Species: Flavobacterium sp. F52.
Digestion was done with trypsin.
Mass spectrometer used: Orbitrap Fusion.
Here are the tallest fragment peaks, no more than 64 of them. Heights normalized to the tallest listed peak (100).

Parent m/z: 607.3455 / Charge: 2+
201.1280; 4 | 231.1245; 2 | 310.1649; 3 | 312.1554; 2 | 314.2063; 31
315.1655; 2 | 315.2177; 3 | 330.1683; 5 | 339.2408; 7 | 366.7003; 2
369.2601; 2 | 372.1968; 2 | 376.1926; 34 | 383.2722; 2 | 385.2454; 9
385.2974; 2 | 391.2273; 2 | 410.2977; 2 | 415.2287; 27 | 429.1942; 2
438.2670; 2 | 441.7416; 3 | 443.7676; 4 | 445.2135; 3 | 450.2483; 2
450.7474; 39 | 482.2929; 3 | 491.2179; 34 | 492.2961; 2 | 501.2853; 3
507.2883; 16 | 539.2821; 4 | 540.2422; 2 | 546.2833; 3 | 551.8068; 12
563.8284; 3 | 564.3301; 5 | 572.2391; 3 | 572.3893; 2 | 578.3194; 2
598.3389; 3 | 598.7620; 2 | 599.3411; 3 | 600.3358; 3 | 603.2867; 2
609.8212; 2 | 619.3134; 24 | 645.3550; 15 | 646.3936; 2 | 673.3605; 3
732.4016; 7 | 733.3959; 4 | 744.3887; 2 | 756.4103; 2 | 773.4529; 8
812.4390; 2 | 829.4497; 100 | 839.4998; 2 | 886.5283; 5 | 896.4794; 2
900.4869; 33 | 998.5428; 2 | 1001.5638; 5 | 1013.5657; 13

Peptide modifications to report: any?
Yes, list deamidation on N8.

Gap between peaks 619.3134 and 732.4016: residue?
Gap 113.0882: leucine or isoleucine (L/I), residue mass 113.0841.

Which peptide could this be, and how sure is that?
SLIAPIKN(deam)SGGR (confidence 99%)

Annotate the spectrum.
310.1649 is y6(2+), 314.2063 is b3, 339.2408 is internal PIK, 366.7003 is y7(2+), 376.1926 is y4, 385.2454 is b4, 415.2287 is y8(2+), 441.7416 is y9-H2O(2+), 450.7474 is y9(2+), 482.2929 is b5, 491.2179 is y5, 507.2883 is y10(2+), 563.8284 is y11(2+), 598.3389 is parent-H2O(2+), 619.3134 is y6, 732.4016 is y7, 829.4497 is y8, 900.4869 is y9, 1013.5657 is y10

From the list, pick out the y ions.
y4, y5, y6, y7, y8, y9, y10 and y11.

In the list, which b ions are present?
b3, b4 and b5.

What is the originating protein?
Large ribosomal subunit protein uL2 (rplB, A0AAC9D0A3, Flavobacterium anhuiense), residues 32 to 43.

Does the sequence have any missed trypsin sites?
1: after K7.